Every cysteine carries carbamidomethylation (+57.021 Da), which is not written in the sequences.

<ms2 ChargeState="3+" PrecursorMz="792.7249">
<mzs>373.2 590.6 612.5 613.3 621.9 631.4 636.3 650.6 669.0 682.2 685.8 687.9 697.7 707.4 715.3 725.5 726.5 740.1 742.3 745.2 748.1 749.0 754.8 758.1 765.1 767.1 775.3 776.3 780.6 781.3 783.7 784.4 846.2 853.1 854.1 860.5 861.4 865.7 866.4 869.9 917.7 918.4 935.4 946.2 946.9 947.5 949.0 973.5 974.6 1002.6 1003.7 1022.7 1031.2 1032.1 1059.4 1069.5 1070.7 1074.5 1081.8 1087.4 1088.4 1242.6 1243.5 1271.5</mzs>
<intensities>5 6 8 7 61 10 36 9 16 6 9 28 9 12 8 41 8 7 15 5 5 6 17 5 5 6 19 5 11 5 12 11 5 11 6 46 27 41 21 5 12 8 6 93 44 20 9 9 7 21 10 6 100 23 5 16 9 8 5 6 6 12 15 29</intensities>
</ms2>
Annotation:
1069.5 → y9
767.1 → y13++
853.1 → y15++ +DG
917.7 → y16++ +E
946.2 → y17++ +G
1002.6 → y18++ +L
669.0 → y18+++
1031.2 → y19++ +G
687.9 → y19+++
1087.4 → y20++ +I
725.5 → y20+++
754.8 → y21+++ +S
373.2 → b4
949.0 → b18++
685.8 → b20+++ +AS
758.1 → y13-H2O++
1070.7 → y9 iso1
Possible sequences: {"DSIGLGEDGPTHQPIEHLASFR": 0.90}
Modifications: none; Monoisotopic mass: 2375.1506 Da; Precursor error: +1.0 ppm; Explained intensity: 38%; Bonds covered: 11 of 21; Protein match: transketolase (KP509_07G039000, A0A8T2UDM8); Location: 544-565; Observed mass: 2375.153 Da; Specificity: one end was not made by the enzyme; Stretches of unproven order: D8-G9, P10-Q13, P14-L18, A19-S20, F21-R22

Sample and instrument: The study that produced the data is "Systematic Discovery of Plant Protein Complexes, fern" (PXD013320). Sample origin: Ceratopteris richardii. Sample conditions: run type: fraction series; material: frond extract; extract: native extract, size exclusion chromatography. Digest: trypsin. Acquisition instrument: Orbitrap Fusion. The fragment scans are low resolution (about ±0.5 m/z).